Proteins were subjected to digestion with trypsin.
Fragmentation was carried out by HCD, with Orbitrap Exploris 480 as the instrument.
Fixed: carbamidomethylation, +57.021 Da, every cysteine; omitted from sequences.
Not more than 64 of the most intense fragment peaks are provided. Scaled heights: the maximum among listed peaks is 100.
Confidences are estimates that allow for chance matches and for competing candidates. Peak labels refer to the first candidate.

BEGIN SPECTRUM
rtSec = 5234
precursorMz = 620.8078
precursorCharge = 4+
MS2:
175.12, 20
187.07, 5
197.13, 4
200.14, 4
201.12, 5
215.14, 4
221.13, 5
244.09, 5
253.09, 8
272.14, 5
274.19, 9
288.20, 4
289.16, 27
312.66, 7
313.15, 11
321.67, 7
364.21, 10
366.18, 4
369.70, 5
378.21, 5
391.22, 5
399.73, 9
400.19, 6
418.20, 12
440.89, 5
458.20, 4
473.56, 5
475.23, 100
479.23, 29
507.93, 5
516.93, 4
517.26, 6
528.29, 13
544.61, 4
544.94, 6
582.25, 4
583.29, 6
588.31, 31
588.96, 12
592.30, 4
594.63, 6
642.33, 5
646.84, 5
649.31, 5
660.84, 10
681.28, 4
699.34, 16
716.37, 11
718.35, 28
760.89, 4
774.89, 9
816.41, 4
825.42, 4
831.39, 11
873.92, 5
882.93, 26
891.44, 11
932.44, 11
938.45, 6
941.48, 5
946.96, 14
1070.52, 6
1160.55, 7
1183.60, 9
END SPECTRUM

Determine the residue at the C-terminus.
Arginine (R)

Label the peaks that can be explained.
y_1 = 175.12 | int AD = 187.07 | int LT-18 = 197.13 | int LT = 215.14 | int EN = 244.09 | int HD = 253.09 | y_3-17 = 272.14 | y_3 = 289.16 | b_5-18(2+) = 312.66 | b_5-17(2+) = 313.15 | b_5(2+) = 321.67 | int IHD = 366.18 | b_6-17(2+) = 369.70 | b_6(2+) = 378.21 | b_3 = 400.19 | y_4 = 418.20 | b_11(3+) = 440.89 | y_5-17 = 458.20 | y_5 = 475.23 | b_12(3+) = 479.23 | b_13(3+) = 516.93 | b_13(3+) 13C = 517.26 | b_4 = 528.29 | y_6 = 588.31 | b_15(3+) = 588.96 | b_10(2+) = 592.30 | b_5 = 642.33 | y_12(2+) = 649.31 | b_11(2+) = 660.84 | y_7-17 = 699.34 | y_7 = 716.37 | b_12(2+) = 718.35 | b_13(2+) = 774.89 | b_14-18(2+) = 816.41 | b_14(2+) = 825.42 | y_8 = 831.39 | b_15-18(2+) = 873.92 | b_15(2+) = 882.93 | y_9 = 932.44 | b_16-17(2+) = 938.45 | b_8 = 941.48 | b_16(2+) = 946.96 | b_9 = 1070.52 | y_11 = 1160.55 | b_10 = 1183.60

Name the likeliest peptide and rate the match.
RENKNLADEIHDLTDQLGEGGR
Match confidence: near certain